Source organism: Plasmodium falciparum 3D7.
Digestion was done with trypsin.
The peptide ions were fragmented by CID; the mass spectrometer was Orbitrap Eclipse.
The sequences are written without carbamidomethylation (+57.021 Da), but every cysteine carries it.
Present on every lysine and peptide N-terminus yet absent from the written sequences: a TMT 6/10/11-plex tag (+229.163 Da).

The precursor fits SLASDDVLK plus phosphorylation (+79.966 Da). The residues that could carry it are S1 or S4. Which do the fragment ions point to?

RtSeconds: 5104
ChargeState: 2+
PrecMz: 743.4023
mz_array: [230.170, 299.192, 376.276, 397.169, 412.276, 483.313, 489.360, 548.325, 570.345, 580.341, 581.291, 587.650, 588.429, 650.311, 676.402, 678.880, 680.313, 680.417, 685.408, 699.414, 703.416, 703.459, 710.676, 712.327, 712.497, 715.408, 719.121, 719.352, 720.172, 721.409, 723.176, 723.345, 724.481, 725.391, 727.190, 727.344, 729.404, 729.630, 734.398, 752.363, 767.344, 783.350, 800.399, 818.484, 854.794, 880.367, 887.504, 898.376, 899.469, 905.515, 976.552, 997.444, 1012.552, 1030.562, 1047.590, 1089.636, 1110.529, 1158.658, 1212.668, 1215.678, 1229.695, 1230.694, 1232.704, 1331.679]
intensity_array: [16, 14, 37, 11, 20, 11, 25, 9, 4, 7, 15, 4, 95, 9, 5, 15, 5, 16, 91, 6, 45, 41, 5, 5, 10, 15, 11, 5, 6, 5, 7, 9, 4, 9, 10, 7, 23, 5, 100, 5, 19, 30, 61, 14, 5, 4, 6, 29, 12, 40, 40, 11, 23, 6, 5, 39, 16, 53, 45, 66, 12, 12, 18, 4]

The modification sits at S1, so the peptide is S(+79.97)LASDDVLK. There is a fit between y6 at 905.515, y7 at 976.552 and y8 at 1089.636 and S1, and none between y6 at 905.515, y7 at 976.552 and y8 at 1089.636 and S4.

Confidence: 99%
Annotated peaks: prec-H2O(2+) (734.40), y3 (588.43), b6-H3PO4 (800.40), y4 (703.46), y7 (976.55), y6 (905.52), y8 (1089.64), y1 (376.28), b5 (783.35), b6 (898.38), y2 (489.36), b8-H3PO4 (1012.55), b2-H3PO4 (412.28), whole tag (230.17), b8 (1110.53), b3 (581.29), y5 (818.48), b7-H3PO4 (899.47), b7 (997.44), b1 (397.17), b3-H3PO4 (483.31), b4-H2O (650.31), y6-H2O (887.50), b4-H3PO4 (570.35), b6-H2O (880.37)